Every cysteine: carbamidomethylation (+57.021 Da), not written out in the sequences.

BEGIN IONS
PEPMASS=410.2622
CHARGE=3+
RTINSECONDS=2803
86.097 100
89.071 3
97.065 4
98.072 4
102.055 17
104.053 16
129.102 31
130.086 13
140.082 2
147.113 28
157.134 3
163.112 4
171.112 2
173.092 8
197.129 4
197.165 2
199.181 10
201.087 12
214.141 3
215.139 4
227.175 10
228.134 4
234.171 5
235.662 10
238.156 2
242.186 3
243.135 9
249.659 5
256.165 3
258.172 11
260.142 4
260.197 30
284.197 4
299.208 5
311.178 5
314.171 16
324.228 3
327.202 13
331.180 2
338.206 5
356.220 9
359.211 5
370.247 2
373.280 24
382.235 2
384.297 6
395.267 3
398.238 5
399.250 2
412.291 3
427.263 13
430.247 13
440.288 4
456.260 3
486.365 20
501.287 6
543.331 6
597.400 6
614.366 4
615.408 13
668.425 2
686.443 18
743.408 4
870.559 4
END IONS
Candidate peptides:
#1 MKVAIAEILLK, firm
Theoretical neutral mass: 1227.7625 Da
Precursor error: +1.9 ppm
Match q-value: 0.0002
What each peak is: 86.097 = L/I immonium | 129.102 = y(1)-H2O | 260.197 = y(2) | 147.113 = y(1) | 373.280 = y(3) | 486.365 = y(4) | 686.443 = y(6) | 102.055 = E immonium | 104.053 = M immonium | 314.171 = IAE internal | 615.408 = y(5) | 430.247 = b(4) | 130.086 = y(1)-NH3 | 201.087 = AE internal | 227.175 = IL internal | 199.181 = IL-CO internal | 356.220 = EIL internal | 243.135 = EI internal | 173.092 = AE-CO internal | 597.400 = y(5)-H2O | 543.331 = b(5) | 338.206 = EIL-H2O internal | 299.208 = KVA internal | 359.211 = b(3) | 215.139 = EI-CO internal | 614.366 = b(6) | 743.408 = b(7) | 870.559 = y(8) | 284.197 = VAI internal | 260.142 = b(2) | 412.291 = KVAI internal | 256.165 = AIA internal | 242.186 = y(2)-H2O | 171.112 = VA internal | 668.425 = y(6)-H2O

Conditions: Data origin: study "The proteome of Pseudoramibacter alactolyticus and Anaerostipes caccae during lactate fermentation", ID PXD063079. Species listed for the study: Anaerostipes caccae and Pseudoramibacter alactolyticus. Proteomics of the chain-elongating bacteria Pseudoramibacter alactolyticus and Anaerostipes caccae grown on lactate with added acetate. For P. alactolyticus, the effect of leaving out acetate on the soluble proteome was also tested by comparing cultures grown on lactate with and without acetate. Peptides were generated by digestion with trypsin. The instrument in this experiment was Q Exactive; ions were fragmented by HCD.